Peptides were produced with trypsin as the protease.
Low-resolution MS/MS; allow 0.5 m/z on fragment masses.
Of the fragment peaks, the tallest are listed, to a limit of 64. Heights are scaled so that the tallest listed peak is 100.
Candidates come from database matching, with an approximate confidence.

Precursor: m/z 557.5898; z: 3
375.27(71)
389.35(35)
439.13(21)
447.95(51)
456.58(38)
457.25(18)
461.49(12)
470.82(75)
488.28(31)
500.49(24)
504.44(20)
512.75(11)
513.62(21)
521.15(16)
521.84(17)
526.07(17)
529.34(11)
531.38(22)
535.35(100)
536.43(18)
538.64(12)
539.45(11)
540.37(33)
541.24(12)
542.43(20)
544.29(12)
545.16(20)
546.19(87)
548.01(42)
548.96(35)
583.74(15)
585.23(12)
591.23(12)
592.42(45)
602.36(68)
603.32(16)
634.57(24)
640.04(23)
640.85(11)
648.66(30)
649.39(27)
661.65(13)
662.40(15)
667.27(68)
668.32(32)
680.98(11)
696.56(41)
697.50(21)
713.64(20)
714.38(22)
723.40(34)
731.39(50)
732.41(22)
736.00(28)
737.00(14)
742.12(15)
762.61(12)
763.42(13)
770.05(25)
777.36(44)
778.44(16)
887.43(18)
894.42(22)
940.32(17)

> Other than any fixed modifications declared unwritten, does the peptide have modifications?
No.

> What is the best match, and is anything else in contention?
  DGDRFWYENINNK - 0.99

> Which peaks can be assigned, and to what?
- 375.27: y3
- 488.28: y4
- 602.36: y5
- 731.39: y6
- 894.42: y7
- 447.95: y7++
- 591.23: b5
- 777.36: b6
- 389.35: b6++
- 940.32: b7
- 470.82: b7++
- 535.35: b8++
- 592.42: b9++
- 603.32: y5 iso1
- 732.41: y6 iso1

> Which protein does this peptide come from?
NAD(P)H oxidase (H2O2-forming) (CGI_10025370, K1REJ8), residues 470 to 482; number of other genes with the same peptide: 1.

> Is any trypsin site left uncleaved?
The count is 1, after R4.

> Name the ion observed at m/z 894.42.
m/z 894.42 is y7: the last 7 residues (YENINNK), charge 1+.

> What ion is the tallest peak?
m/z 535.35 is b8++: the first 8 residues (DGDRFWYE), charge 2+.